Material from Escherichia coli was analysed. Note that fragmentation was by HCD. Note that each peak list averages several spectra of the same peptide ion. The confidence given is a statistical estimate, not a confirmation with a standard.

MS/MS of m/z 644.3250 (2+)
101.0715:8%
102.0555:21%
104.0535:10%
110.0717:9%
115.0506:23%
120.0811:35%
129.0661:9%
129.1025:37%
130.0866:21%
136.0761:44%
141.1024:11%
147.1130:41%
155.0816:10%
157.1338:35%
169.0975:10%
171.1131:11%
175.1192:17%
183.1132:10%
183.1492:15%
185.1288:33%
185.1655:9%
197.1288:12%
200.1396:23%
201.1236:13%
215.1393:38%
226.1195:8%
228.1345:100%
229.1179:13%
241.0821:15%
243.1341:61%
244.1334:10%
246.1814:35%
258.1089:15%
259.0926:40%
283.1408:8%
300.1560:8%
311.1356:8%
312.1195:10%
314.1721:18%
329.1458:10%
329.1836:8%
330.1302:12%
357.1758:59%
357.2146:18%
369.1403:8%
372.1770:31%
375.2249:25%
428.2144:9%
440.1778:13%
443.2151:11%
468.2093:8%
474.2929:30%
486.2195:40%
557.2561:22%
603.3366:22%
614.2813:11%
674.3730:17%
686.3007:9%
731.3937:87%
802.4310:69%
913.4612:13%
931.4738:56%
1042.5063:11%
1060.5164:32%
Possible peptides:
1. [Carbamyl]-ALEEAGAEVEVK	99%
Modifications: carbamylation on the N-terminus
Share of listed intensity explained: 75%
Bond coverage: 11 of 11
Source protein: Large ribosomal subunit protein bL12 (rplL, P0A7K2)
Location: 110-121
Interpreted peaks: 101.0715 (int(AG-CO)), 102.0555 (Imm-E), 115.0506 (b1), 129.0661 (int(AG)), 129.1025 (y1-H2O), 130.0866 (y1-NH3), 147.1130 (y1), 200.1396 (a2), 201.1236 (int(EV-CO)), 215.1393 (int(LE-CO)), 228.1345 (b2), 229.1179 (int(EV)), 241.0821 (int(EE-H2O)), 243.1341 (int(LE)), 244.1334 (int(LE) M+1), 246.1814 (y2), 258.1089 (int(EAG)), 259.0926 (int(EE)), 300.1560 (int(AEV)), 312.1195 (int(EEA-H2O)), 329.1458 (int(EAGA)), 329.1836 (a3), 330.1302 (int(EEA)), 357.1758 (b3), 357.2146 (y3-H2O), 372.1770 (int(LEE)), 375.2249 (y3), 443.2151 (int(LEEA)), 468.2093 (b4-H2O), 474.2929 (y4), 486.2195 (b4), 557.2561 (b5), 603.3366 (y5), 614.2813 (b6), 674.3730 (y6), 731.3937 (y7), 802.4310 (y8), 931.4738 (y9), 1060.5164 (y10)